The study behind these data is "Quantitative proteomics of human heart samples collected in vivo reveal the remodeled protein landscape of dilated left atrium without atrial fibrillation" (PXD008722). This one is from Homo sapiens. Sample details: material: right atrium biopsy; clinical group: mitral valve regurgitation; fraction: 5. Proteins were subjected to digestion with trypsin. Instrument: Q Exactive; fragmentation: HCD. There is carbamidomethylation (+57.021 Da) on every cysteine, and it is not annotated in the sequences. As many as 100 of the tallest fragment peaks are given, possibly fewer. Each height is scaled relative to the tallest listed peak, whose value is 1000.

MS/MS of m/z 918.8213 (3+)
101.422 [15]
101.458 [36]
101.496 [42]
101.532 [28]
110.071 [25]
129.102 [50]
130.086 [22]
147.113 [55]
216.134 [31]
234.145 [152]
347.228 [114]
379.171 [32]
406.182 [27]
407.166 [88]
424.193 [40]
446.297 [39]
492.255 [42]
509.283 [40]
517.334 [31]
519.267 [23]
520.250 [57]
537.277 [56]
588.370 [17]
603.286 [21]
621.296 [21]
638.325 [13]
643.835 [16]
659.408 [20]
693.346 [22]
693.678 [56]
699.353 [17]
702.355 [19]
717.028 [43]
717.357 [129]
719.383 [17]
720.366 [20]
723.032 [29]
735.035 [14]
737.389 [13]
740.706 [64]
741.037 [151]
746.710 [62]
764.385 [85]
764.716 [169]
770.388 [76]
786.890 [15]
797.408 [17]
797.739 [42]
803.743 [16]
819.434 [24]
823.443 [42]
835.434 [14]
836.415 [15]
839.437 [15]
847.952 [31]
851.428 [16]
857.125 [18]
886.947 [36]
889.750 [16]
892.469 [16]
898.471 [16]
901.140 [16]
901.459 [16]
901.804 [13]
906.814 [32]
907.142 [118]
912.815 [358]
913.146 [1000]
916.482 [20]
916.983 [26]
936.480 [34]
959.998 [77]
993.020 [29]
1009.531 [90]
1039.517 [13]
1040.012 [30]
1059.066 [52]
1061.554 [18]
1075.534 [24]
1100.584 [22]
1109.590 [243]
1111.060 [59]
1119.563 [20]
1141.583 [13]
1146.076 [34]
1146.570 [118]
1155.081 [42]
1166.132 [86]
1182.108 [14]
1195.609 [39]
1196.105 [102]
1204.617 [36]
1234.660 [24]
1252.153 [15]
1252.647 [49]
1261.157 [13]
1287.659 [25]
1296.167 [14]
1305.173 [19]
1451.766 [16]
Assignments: [(147.113, "y1"), (234.145, "y2"), (347.228, "y3"), (446.297, "y4"), (517.334, "y5"), (588.370, "y6"), (659.408, "y7"), (1061.554, "y10"), (1451.766, "y14"), (847.952, "y16++"), (916.482, "y17++"), (959.998, "y18++"), (1009.531, "y19++"), (1059.066, "y20++"), (1109.590, "y21++"), (1166.132, "y22++"), (1234.660, "y23++"), (823.443, "y23+++"), (857.125, "y24+++"), (424.193, "b4"), (537.277, "b5"), (638.325, "b6"), (737.389, "b7"), (1119.563, "b21++"), (1155.081, "b22++"), (1204.617, "b23++"), (1261.157, "b24++"), (129.102, "y1-H2O"), (130.086, "y1-NH3"), (216.134, "y2-H2O"), (839.437, "y16-NH3++"), (1100.584, "y21-H2O++"), (1305.173, "y25-NH3++"), (406.182, "b4-H2O"), (407.166, "b4-NH3"), (519.267, "b5-H2O"), (520.250, "b5-NH3"), (621.296, "b6-NH3"), (719.383, "b7-H2O"), (720.366, "b7-NH3"), (819.434, "b8-NH3"), (643.835, "b12-NH3++"), (1039.517, "b19-H2O++"), (1040.012, "b19-NH3++"), (1075.534, "b20-NH3++"), (1146.076, "b22-H2O++"), (1146.570, "b22-NH3++"), (1195.609, "b23-H2O++"), (1196.105, "b23-NH3++"), (1252.153, "b24-H2O++"), (1252.647, "b24-NH3++"), (1296.167, "b25-NH3++"), (509.283, "a5"), (912.815, "parent-H2O+++"), (913.146, "parent-NH3+++"), (110.071, "imm H"), (916.983, "y17++ isotope")]
Proposed sequence: QGTHITVVSHSRPVGHCLEAAAVLSK (0.99)
Share of listed intensity explained: 68%
Neutral mass: 2753.442 Da
Order not fixed by the main ion series: Q1-G2, S11-R12, P13-H16, C17-E19